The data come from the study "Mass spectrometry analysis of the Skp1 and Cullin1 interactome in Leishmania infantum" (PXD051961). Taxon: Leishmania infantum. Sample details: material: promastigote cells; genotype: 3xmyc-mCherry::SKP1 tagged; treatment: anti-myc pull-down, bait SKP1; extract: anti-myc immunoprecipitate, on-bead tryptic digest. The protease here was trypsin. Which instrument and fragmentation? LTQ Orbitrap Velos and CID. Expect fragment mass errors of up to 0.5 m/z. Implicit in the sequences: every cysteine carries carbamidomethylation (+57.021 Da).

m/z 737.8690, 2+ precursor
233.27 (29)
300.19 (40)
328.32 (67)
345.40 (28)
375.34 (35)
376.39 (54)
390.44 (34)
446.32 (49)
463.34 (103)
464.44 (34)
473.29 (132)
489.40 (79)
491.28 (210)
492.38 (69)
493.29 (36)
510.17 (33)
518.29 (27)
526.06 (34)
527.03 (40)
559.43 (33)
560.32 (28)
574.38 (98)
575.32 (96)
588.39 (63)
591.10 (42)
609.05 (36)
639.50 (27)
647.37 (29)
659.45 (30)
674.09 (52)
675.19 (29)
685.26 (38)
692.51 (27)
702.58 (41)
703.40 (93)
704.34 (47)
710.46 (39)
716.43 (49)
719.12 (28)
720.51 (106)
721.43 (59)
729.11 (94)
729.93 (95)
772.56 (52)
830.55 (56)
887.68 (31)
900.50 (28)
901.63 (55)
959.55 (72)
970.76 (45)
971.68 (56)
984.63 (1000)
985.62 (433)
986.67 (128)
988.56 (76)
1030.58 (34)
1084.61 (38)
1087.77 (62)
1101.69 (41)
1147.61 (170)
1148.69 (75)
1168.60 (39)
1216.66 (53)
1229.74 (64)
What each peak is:
- 345.40: y3
- 575.32: y5
- 703.40: y6
- 984.63: y9
- 1147.61: y10
- 574.38: y10++
- 491.28: b6
- 588.39: b7
- 659.45: b8
- 772.56: b9
- 900.50: b10
- 473.29: b6-H2O
- 300.19: a5
- 463.34: a6
- 729.11: parent-H2O++
- 492.38: b6 13C
- 704.34: y6 13C
- 985.62: y9 13C
- 1148.69: y10 13C
ID: AGAGAYPAIQDDGLR 0.99
PTMs: none; Formula: C63H99N19O22; Theoretical neutral mass: 1473.7212 Da; Precursor mass error: +1.5 ppm; Backbone bonds with an ion: 7 of 14; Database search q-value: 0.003; Protein match: Hypothetical_protein_-_conserved (LINF_340013300, A0A6L0XYQ8); Location: 52-66; Species: Leishmania infantum